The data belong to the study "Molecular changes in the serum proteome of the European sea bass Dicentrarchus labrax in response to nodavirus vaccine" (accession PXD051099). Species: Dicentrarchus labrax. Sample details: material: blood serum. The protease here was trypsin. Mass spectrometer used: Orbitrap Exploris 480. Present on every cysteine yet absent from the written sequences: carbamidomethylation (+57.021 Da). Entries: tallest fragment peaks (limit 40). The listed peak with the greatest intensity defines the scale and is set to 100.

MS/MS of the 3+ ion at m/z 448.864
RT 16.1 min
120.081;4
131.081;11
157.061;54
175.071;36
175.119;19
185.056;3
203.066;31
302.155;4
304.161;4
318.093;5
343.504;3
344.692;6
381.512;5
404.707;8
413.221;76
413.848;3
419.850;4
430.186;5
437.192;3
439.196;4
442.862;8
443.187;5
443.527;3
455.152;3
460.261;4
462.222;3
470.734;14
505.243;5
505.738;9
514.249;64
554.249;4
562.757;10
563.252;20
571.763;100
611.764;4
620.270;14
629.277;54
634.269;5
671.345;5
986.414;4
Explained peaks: 175.119 [y_1]; 304.161 [y_2]; 460.261 [y_3]; 344.692 [y_5²⁺]; 413.221 [y_6²⁺]; 470.734 [y_7²⁺]; 514.249 [y_8²⁺]; 571.763 [y_9²⁺]; 381.512 [y_9³⁺]; 629.277 [y_10²⁺]; 203.066 [b_2]; 318.093 [b_3]; 671.345 [y_5-NH3]; 404.707 [y_6-NH3²⁺]; 462.222 [y_7-NH3²⁺]; 505.243 [y_8-H2O²⁺]; 505.738 [y_8-NH3²⁺]; 562.757 [y_9-H2O²⁺]; 563.252 [y_9-NH3²⁺]; 620.270 [y_10-H2O²⁺]; 185.056 [b_2-H2O]; 175.071 [a_2]; 442.862 [parent-H2O³⁺]; 443.187 [parent-NH3³⁺]; 439.196 [SDHV internal]; 455.152 [DSDH internal]
First choice: SDDSDHVERER, near certain
Chemical formula: C51H81N19O24
Cleavages seen: 9 of 10
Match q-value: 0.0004
Peptide ends: one end was not made by the enzyme
Residues whose order the peaks leave open: V7-E8